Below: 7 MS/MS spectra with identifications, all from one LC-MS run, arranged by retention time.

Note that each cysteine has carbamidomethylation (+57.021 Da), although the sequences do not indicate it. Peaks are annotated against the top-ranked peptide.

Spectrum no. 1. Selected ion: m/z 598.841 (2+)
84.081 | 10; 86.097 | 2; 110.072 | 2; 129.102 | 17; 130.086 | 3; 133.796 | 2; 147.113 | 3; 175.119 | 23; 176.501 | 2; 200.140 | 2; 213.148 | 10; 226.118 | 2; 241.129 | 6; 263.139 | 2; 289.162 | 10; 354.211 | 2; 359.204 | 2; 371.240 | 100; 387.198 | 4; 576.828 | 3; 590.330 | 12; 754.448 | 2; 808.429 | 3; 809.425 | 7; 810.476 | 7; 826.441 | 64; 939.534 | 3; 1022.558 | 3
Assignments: {"371.240": "y3", "826.441": "b7", "175.119": "y1", "590.330": "p-NH3++", "84.081": "imm(K-NH3)", "810.476": "y7", "241.129": "b2-NH3", "387.198": "b3", "808.429": "b7-H2O", "939.534": "y8", "1022.558": "b9", "354.211": "y3-NH3", "359.204": "a3"}
First choice: TREPVKDPVR (strong)
Elemental formula: C51H89N17O16; Stretches of unproven order: T1-R2, P4-D7, P8-V9

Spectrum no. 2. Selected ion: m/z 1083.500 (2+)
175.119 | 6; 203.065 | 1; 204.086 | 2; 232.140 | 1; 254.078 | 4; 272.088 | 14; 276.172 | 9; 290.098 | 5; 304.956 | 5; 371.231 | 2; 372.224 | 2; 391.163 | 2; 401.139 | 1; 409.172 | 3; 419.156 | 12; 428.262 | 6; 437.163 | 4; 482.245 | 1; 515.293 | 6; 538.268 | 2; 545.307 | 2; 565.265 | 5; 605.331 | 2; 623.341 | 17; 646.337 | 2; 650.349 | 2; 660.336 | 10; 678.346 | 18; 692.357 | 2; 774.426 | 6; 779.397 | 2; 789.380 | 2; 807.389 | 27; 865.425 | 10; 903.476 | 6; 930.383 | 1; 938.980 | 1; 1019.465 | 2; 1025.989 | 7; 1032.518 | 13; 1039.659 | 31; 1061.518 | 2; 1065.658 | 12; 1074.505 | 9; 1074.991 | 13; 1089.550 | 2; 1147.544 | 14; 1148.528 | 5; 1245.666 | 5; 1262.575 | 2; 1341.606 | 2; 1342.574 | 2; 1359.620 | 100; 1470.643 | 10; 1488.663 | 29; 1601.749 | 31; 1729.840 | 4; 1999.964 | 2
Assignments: {"1359.620": "y12", "1601.749": "y14", "1488.663": "y13", "807.389": "b7", "678.346": "b6", "272.088": "b3-H2O", "1147.544": "y10", "1032.518": "y9", "1074.991": "p-NH3++", "419.156": "b4-H2O", "1470.643": "y13-H2O", "660.336": "b6-H2O", "865.425": "y15++", "1074.505": "p-H2O++", "276.172": "FK internal", "1025.989": "y18++", "774.426": "y7", "428.262": "y4", "515.293": "y5", "175.119": "y1", "903.476": "y8", "290.098": "b3", "565.265": "b5", "437.163": "b4", "1729.840": "y15", "409.172": "a4", "1341.606": "y12-H2O", "646.337": "y6", "650.349": "a6", "1019.465": "b9", "779.397": "a7", "789.380": "b7-H2O", "371.231": "KLE internal", "1262.575": "y11", "203.065": "b2", "232.140": "y2"}
First choice: DSSFKLEPDDEEKMSPVGR (very strong)
Elemental formula: C91H144N24O35S; Stretches of unproven order: P16-V17

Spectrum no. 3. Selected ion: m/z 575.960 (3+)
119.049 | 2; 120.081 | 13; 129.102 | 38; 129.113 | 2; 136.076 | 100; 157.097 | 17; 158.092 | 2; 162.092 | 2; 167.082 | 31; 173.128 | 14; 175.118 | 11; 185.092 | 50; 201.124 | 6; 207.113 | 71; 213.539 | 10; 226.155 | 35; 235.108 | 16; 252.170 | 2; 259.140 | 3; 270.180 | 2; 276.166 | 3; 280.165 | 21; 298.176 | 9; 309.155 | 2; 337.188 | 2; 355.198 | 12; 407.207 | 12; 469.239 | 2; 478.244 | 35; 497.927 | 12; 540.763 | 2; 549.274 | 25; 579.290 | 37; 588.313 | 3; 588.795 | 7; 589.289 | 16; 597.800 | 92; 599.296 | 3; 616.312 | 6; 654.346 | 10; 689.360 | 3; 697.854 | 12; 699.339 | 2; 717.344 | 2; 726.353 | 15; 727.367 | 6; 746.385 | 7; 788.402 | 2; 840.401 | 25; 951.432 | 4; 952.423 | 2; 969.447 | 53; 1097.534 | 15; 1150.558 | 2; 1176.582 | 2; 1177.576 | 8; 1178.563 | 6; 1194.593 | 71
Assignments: {"136.076": "imm(Y)", "597.800": "y10++", "1194.593": "y10", "207.113": "a2", "969.447": "y8", "185.092": "PS internal", "579.290": "y5", "226.155": "PK internal", "478.244": "y4", "167.082": "PS-H2O internal", "549.274": "y9++", "840.401": "y7", "280.165": "PSI-H2O internal", "157.097": "PS-CO internal", "235.108": "b2", "589.289": "y10-NH3++", "1097.534": "y9", "726.353": "y6", "173.128": "SI-CO internal", "120.081": "imm(F)", "355.198": "PKE internal", "497.927": "y13+++", "407.207": "y3", "697.854": "y12++", "175.118": "y1", "654.346": "y11++", "298.176": "PSI internal", "1177.576": "y10-NH3", "588.795": "y10-H2O++", "746.385": "y13++", "201.124": "SI internal", "616.312": "PKENF internal", "951.432": "y8-H2O", "259.140": "y2-NH3", "276.166": "y2", "952.423": "y8-NH3", "469.239": "PKEN internal", "337.188": "PKE-H2O internal", "1176.582": "y10-H2O", "717.344": "b13-NH3++", "129.113": "imm(R)", "540.763": "y9-NH3++", "158.092": "y1-NH3"}
First choice: YAPSIPKENFTAMTR (very strong)
Elemental formula: C77H120N20O23S; Stretches of unproven order: Y1-A2

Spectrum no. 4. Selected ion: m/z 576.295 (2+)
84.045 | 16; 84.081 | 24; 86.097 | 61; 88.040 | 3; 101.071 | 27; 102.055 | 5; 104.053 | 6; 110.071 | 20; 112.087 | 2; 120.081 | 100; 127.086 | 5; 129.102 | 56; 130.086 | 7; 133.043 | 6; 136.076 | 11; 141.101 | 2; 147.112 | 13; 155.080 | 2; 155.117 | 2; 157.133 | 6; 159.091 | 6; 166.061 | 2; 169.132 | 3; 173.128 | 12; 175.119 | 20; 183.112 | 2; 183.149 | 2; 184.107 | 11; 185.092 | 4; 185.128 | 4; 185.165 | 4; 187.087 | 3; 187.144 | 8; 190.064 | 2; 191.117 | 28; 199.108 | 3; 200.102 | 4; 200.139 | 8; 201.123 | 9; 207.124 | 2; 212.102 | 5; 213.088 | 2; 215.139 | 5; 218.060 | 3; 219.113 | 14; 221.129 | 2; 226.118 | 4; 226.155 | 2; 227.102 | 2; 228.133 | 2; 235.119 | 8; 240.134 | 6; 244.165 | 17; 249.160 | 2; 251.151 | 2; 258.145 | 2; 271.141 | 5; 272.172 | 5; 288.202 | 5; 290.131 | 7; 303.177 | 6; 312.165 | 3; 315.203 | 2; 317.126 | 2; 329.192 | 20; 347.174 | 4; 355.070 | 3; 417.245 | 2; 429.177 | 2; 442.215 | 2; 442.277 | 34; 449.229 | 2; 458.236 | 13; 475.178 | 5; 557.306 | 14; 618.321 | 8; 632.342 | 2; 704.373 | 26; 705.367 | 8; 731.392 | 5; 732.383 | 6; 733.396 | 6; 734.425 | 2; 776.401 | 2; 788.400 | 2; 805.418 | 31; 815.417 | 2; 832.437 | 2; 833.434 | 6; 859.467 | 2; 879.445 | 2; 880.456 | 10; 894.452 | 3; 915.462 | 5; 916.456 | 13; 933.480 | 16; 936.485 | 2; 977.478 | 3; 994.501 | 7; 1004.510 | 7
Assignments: {"120.081": "imm(F)", "86.097": "imm(L/I)", "442.277": "y4", "805.418": "y7", "191.117": "a2", "101.071": "imm(Q)", "704.373": "y6", "175.119": "y1", "329.192": "y3", "84.045": "imm(Q-NH3)", "933.480": "y8", "219.113": "b2", "557.306": "y5", "458.236": "y8-H2O++", "916.456": "y8-NH3", "1004.510": "y9", "272.172": "y2", "127.086": "GP-CO internal", "915.462": "y8-H2O", "200.102": "AQ internal", "347.174": "b3", "312.165": "y3-NH3", "977.478": "b9", "88.040": "imm(D)", "155.080": "GP internal", "112.087": "imm(R-NH3)", "788.400": "y7-NH3"}
First choice: FAQTFDIGPR (very strong)
Elemental formula: C53H78N14O15; Stretches of unproven order: none

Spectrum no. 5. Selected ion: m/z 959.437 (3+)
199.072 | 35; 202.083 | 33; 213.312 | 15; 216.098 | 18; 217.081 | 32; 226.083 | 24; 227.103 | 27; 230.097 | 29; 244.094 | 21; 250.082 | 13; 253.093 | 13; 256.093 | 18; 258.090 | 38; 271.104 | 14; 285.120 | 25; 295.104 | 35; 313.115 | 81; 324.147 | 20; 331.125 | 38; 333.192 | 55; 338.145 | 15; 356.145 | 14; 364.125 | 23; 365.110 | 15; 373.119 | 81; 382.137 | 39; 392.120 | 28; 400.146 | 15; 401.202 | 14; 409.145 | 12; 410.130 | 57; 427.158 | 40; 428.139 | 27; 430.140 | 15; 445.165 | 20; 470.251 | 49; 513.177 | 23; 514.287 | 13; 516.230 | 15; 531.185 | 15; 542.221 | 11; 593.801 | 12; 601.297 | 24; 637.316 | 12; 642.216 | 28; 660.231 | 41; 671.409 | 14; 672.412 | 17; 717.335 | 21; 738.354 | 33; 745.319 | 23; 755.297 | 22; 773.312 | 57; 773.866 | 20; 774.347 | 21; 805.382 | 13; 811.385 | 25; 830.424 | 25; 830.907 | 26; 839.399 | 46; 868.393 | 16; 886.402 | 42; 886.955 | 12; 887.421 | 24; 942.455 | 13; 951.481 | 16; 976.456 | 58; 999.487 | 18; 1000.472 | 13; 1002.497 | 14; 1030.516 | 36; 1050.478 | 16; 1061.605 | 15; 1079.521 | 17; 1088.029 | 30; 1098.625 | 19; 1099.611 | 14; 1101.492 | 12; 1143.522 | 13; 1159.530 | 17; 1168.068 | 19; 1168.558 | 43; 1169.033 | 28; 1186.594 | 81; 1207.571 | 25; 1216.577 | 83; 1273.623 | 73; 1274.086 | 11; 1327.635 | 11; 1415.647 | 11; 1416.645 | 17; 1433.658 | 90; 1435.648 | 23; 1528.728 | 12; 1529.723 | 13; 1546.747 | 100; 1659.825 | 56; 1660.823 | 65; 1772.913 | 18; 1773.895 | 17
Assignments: {"1546.747": "y12", "1433.658": "y11", "1216.577": "y20++", "313.115": "b4-H2O", "1186.594": "y9", "373.119": "PCD internal", "1273.623": "y10", "1660.823": "y13 isotope", "976.456": "y7", "1659.825": "y13", "333.192": "y2", "470.251": "y3", "839.399": "y6", "660.231": "PCDGTE internal", "427.158": "b5-H2O", "258.090": "PC internal", "331.125": "b4", "1030.516": "y17++", "199.072": "SE-H2O internal", "738.354": "y5", "202.083": "b3", "217.081": "SE internal", "1088.029": "y18++", "230.097": "PC-CO internal", "428.139": "b5-NH3", "830.424": "y13++", "1207.571": "y20-H2O++", "601.297": "y4", "226.083": "EN-H2O internal", "244.094": "EN internal", "717.335": "y11++", "445.165": "b5", "324.147": "HW internal", "216.098": "EN-CO internal", "1772.913": "y14", "1416.645": "y11-NH3", "1159.530": "y19-NH3++", "1079.521": "y18-NH3++", "951.481": "y15++", "531.185": "PCDGT internal", "430.140": "PCDG internal", "401.202": "GTEI internal", "1529.723": "y12-NH3", "1528.728": "y12-H2O", "593.801": "y9++", "886.955": "y14++", "637.316": "y10++", "1415.647": "y11-H2O", "542.221": "b6"}
First choice: GGSENPCDGTEIILCSPIHTHMHWK (very strong)
Elemental formula: C122H186N36O39S3; Stretches of unproven order: G1-S3, G9-T10, P17-I18, W24-K25

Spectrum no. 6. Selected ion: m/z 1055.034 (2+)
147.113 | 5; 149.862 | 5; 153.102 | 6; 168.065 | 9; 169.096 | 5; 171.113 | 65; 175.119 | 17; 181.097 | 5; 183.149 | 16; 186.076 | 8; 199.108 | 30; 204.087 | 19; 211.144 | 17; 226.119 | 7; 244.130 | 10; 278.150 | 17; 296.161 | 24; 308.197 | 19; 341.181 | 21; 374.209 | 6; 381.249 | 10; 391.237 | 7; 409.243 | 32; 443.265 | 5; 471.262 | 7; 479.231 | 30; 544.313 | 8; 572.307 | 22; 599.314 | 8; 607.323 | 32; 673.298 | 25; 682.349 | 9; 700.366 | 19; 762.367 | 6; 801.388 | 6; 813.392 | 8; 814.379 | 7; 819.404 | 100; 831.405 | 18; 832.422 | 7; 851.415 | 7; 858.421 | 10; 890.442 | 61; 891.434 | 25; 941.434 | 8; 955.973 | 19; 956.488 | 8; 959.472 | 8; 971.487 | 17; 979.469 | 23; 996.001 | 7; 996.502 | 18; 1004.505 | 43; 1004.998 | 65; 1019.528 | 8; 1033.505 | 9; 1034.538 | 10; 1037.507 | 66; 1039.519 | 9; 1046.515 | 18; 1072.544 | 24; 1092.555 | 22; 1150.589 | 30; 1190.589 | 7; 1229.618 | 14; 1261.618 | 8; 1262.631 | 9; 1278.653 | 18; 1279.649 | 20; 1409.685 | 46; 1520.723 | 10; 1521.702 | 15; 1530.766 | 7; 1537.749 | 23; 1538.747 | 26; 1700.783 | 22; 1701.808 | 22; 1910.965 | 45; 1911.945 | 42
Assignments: {"819.404": "y7", "1037.507": "y9", "171.113": "a2", "1004.998": "y17++ isotope", "890.442": "y8", "1409.685": "y12", "1910.965": "y16", "1004.505": "y17++", "409.243": "b4", "607.323": "y5", "199.108": "b2", "1150.589": "y10", "479.231": "y4", "1538.747": "y13 isotope", "673.298": "PDKCTA internal", "296.161": "b3", "1072.544": "b9", "1537.749": "y13", "572.307": "b5", "341.181": "PDK internal", "1279.649": "y11 isotope", "308.197": "PPL internal", "700.366": "b6", "955.973": "y16++", "1278.653": "y11", "1046.515": "p-NH3++", "831.405": "b7", "278.150": "b3-H2O", "211.144": "PL internal", "183.149": "PL-CO internal", "1520.723": "y13-NH3", "244.130": "DK internal", "381.249": "a4", "1262.631": "y11-NH3 isotope", "682.349": "b6-H2O", "959.472": "b8", "1261.618": "y11-NH3", "813.392": "b7-H2O", "544.313": "a5", "471.262": "PPLY internal", "814.379": "b7-NH3", "391.237": "b4-H2O", "996.001": "y17-NH3++", "374.209": "PLY internal", "801.388": "y7-H2O", "147.113": "y1", "169.096": "AP internal", "181.097": "b2-H2O"}
First choice: TPPLYQMQIFAPDKCTAK (very strong)
Elemental formula: C95H149N23O27S2; Stretches of unproven order: P12-D13, C15-A17

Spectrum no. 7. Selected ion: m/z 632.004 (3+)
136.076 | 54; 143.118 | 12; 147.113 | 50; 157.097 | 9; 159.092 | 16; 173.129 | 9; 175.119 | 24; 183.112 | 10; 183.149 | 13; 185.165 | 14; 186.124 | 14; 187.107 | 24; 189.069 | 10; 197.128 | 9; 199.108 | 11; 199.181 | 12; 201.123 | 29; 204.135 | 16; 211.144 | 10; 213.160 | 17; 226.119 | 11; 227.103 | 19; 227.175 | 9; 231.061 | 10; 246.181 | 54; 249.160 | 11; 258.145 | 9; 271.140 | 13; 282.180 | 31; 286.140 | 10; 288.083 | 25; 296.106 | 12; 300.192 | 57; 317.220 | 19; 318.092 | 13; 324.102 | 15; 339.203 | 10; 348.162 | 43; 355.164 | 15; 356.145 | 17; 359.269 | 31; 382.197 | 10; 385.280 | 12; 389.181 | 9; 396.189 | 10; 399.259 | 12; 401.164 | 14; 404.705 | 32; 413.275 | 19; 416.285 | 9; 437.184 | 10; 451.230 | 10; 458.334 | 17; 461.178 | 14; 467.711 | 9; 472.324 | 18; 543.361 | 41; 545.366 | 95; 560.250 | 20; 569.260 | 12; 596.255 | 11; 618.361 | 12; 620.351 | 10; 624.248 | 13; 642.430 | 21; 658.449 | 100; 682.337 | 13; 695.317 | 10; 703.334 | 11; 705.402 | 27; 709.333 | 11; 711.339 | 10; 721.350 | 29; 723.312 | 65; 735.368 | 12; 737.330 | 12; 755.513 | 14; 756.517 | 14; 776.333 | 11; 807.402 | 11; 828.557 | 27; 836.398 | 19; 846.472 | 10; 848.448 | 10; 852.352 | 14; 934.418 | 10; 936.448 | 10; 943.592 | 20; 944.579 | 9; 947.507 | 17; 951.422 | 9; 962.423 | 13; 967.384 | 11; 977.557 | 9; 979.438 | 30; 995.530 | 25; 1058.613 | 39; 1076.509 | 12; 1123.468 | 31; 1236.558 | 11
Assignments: {"658.449": "y6", "545.366": "y5", "723.312": "b6", "300.192": "ISV internal", "246.181": "y2", "136.076": "imm(Y)", "147.113": "y1", "1058.613": "y10", "359.269": "y3", "1123.468": "b10", "282.180": "ISV-H2O internal", "828.557": "y8", "288.083": "DDG internal", "560.250": "b5", "943.592": "y9", "413.275": "LISV internal", "836.398": "b7", "947.507": "p++", "458.334": "y4", "401.164": "IDDG internal", "461.178": "GDKC internal", "399.259": "SVIV internal", "1236.558": "b11", "437.184": "CYI internal", "695.317": "a6", "286.140": "DGL internal", "157.097": "b2", "951.422": "b8"}
First choice: VGDKCYIDDGLISVIVK (very strong)
Elemental formula: C84H140N20O27S; Stretches of unproven order: V1-G2, D3-C5
Likely also present: GTDKTFAPEEISAMVLGK, 3+, precursor 631.99. Ions: y2 204.135, y3 317.220, y4 416.285, y6 618.361, y7 705.402, b7 721.350

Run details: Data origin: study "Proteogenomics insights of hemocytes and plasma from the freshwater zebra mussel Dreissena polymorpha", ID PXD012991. The sample under study is from Dreissena polymorpha. Proteogenomic study of zebra mussel hemolymph combining RNA-seq-derived protein databases with shotgun proteomics to discover immune proteins in hemocytes and plasma. Four hemolymph-derived protein samples were analysed. Peptides were generated by digestion with trypsin. Instrument for these spectra: Q Exactive.